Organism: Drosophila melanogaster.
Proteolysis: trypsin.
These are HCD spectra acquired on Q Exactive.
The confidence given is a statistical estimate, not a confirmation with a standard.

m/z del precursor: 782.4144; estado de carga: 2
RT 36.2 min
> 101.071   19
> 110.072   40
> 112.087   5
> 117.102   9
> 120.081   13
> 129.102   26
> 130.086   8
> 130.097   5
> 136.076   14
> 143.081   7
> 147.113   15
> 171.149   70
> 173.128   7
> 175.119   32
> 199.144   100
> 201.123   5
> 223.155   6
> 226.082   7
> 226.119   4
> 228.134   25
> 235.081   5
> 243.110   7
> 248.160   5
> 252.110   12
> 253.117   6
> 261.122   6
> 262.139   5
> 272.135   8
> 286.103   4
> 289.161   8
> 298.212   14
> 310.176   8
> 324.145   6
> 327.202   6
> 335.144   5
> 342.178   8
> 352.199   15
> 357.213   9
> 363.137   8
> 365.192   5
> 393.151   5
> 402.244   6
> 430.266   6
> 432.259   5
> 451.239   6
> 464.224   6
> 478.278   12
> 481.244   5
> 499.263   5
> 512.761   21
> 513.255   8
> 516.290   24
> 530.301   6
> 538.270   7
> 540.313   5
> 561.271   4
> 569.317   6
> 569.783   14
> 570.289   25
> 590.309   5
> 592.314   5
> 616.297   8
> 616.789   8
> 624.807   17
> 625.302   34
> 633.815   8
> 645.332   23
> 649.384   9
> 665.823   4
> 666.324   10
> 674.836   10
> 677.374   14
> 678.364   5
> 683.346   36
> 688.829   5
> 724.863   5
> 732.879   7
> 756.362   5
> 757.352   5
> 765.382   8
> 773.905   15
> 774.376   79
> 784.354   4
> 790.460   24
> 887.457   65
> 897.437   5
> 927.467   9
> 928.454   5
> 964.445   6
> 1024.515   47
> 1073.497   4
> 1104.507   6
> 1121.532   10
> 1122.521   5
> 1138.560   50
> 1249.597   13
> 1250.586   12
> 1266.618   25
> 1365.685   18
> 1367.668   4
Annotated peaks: 175.119 -> y1 | 289.161 -> y2 | 402.244 -> y3 | 516.290 -> y4 | 645.332 -> y5 | 774.376 -> y6 | 887.457 -> y7 | 1024.515 -> y8 | 512.761 -> y8++ | 1138.560 -> y9 | 569.783 -> y9++ | 1266.618 -> y10 | 633.815 -> y10++ | 1365.685 -> y11 | 683.346 -> y11++ | 732.879 -> y12++ | 199.144 -> b2 | 298.212 -> b3 | 540.313 -> b5 | 677.374 -> b6 | 790.460 -> b7 | 272.135 -> y2-NH3 | 499.263 -> y4-NH3 | 756.362 -> y6-H2O | 757.352 -> y6-NH3 | 1121.532 -> y9-NH3 | 561.271 -> y9-NH3++ | 1249.597 -> y10-NH3 | 624.807 -> y10-H2O++ | 625.302 -> y10-NH3++ | 674.836 -> y11-NH3++ | 171.149 -> a2 | 773.905 -> p-NH3++ | 228.134 -> int(VQ) | 243.110 -> int(QN) | 252.110 -> int(NH) | 327.202 -> int(VVQ) | 342.178 -> int(VQN) | 365.192 -> int(NHI) | 101.071 -> immonium Q | 110.072 -> immonium H | 112.087 -> immonium R-NH3
Putative peptide: VVVQNHIEENLNR
Estimated probability: 99%
Other candidates: none
Elemental formula: C66H110N22O22 | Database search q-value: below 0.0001 | Precursor neutral mass: 1562.814 Da